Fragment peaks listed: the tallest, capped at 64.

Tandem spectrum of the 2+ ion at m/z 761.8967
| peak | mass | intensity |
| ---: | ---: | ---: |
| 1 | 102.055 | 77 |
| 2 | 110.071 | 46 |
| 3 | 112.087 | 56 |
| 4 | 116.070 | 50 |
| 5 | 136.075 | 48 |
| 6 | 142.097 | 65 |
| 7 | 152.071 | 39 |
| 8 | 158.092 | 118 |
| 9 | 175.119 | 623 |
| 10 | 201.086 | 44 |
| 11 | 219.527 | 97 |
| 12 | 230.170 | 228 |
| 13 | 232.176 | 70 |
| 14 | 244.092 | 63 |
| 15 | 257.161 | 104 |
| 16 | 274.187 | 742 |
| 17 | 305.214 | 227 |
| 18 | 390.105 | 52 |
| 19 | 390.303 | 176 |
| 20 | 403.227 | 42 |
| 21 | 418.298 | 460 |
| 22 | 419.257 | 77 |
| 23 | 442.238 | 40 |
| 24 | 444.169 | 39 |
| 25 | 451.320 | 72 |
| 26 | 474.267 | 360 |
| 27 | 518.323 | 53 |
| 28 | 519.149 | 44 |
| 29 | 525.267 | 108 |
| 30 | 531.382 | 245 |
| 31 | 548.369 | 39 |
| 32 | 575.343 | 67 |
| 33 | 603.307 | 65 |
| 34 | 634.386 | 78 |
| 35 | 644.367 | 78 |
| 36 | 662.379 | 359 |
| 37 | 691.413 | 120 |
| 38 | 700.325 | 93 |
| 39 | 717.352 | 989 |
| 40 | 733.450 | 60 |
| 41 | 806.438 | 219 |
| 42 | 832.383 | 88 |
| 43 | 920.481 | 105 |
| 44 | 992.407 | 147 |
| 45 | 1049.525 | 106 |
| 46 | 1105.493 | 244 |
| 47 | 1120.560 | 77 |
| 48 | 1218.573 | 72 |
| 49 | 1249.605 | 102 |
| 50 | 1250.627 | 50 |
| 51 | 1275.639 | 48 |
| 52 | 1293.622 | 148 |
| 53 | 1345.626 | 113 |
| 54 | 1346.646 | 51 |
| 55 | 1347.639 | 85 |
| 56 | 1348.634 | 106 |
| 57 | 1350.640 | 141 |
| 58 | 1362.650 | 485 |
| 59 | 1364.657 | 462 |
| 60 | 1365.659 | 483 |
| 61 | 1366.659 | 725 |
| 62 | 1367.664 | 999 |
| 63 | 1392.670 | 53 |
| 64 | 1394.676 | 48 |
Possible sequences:
#1 (tmtpro)-LLC(cam)DNEAEVR (confident, 99%)
PTMs: a TMTpro tag on the N-terminus and carbamidomethylation on C3
Precursor mass error: +0.4 ppm
Backbone bonds with an ion: 9 of 9
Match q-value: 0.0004
Precursor neutral mass: 1521.779 Da
Identified fragments: 102.06 (imm. E) | 112.09 (imm. R-NH3) | 158.09 (y1-NH3) | 175.12 (y1) | 201.09 (internal-EA) | 244.09 (internal-NE) | 257.16 (y2-NH3) | 274.19 (y2) | 305.21 (tag ion) | 390.11 (internal-C(cam)DN) | 390.30 (a1) | 403.23 (y3) | 418.30 (b1) | 444.17 (internal-NEAE) | 474.27 (y4) | 519.15 (internal-C(cam)DNE) | 531.38 (b2) | 603.31 (y5) | 691.41 (b3) | 700.33 (y6-NH3) | 717.35 (y6) | 806.44 (b4) | 832.38 (y7) | 920.48 (b5) | 992.41 (y8) | 1049.53 (b6) | 1105.49 (y9) | 1120.56 (b7) | 1249.61 (b8)

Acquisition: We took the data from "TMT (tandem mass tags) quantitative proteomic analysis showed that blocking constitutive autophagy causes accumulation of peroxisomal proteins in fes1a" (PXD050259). Sample: Arabidopsis thaliana. Conditions of this sample: material: seedlings; medium: MS solid medium. Protease: trypsin. Data were collected with HCD fragmentation on Q Exactive HF.